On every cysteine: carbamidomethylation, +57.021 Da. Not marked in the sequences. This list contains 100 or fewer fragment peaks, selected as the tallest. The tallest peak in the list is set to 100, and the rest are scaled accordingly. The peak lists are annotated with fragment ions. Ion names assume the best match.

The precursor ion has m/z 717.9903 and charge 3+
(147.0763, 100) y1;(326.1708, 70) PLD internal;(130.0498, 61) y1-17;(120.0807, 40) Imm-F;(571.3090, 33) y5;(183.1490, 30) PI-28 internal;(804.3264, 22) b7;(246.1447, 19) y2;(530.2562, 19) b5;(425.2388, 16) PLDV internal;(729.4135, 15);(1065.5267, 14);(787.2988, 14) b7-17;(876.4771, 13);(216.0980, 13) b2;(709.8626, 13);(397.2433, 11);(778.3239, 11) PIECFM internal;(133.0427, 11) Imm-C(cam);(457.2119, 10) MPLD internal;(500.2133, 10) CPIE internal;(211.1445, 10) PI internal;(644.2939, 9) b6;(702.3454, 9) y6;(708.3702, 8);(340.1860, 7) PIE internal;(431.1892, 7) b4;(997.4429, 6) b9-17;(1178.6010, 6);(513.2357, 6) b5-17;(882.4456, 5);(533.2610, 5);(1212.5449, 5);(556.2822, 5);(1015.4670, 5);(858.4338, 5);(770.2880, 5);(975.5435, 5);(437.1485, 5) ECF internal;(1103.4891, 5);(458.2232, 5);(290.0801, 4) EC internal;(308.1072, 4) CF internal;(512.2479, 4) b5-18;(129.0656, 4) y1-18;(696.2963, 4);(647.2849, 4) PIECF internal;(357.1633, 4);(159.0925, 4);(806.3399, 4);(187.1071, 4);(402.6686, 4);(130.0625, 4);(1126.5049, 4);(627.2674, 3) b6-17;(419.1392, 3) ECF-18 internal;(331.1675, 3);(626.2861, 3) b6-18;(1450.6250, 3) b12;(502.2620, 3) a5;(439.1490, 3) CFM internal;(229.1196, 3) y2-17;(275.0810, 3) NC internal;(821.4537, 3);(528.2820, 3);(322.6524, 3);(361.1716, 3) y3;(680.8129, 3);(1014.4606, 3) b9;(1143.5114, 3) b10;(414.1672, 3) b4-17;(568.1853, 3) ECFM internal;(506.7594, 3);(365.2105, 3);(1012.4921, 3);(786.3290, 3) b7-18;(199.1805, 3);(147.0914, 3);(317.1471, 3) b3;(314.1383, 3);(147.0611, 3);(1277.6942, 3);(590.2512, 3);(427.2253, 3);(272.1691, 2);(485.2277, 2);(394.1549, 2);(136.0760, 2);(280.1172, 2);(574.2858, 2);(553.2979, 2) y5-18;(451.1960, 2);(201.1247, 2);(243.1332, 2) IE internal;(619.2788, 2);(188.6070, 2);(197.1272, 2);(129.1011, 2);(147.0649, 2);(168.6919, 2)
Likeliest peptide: TNTNVNCPIECFMPLDVQ (confidence 0.99)
Mods: only the fixed ones
Molecular formula: C90H142N24O31S3
Theoretical neutral mass: 2150.9435 Da
Matched intensity: 72%
Backbone bonds with an ion: 13 of 17
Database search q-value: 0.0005
Protein's organism: Rattus norvegicus
Order not fixed by the main ion series: T1-N2, P8-I9, C11-F12, P14-L15

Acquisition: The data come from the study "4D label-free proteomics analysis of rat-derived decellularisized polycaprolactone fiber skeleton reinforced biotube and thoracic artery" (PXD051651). Origin (species): Rattus norvegicus. Conditions of this sample: material: decellularized polycaprolactone fiber reinforced biotube. The proteins had been digested by trypsin. The mass spectrometer used was Orbitrap Fusion, with HCD as the fragmentation method.